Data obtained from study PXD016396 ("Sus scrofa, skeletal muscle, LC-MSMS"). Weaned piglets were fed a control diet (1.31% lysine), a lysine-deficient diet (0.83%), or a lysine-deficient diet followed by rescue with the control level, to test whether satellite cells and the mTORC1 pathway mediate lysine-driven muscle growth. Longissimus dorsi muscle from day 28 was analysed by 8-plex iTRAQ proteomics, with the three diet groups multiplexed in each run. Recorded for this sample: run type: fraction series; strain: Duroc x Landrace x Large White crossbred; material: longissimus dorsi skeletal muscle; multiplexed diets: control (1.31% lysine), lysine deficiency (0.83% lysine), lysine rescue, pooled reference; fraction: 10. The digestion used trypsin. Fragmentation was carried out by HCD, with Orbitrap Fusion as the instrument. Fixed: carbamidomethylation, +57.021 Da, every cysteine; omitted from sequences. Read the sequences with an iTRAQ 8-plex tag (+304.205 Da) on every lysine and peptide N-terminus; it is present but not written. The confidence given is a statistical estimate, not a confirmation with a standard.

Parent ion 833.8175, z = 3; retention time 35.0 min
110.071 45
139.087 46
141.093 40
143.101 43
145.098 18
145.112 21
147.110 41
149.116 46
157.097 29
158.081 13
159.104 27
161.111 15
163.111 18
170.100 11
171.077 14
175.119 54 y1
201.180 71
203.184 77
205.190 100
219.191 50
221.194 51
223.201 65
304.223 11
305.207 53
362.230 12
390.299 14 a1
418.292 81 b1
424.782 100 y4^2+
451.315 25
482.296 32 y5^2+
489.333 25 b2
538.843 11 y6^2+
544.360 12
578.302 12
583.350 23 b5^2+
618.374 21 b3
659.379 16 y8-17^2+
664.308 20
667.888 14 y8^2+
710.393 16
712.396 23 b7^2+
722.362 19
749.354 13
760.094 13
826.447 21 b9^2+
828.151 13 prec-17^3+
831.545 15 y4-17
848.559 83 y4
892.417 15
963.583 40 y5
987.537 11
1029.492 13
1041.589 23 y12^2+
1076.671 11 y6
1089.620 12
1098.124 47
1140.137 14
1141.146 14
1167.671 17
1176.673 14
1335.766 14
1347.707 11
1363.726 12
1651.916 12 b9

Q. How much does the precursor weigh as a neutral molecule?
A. 2498.431 Da, obtained as 3 × (m/z − 1.00728).

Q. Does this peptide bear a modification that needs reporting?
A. Modifications to report: none.

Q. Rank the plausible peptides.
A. {"IAEKDEEIDQLKR": "almost certain"}

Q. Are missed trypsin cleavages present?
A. 2 missed: after K4 and K12.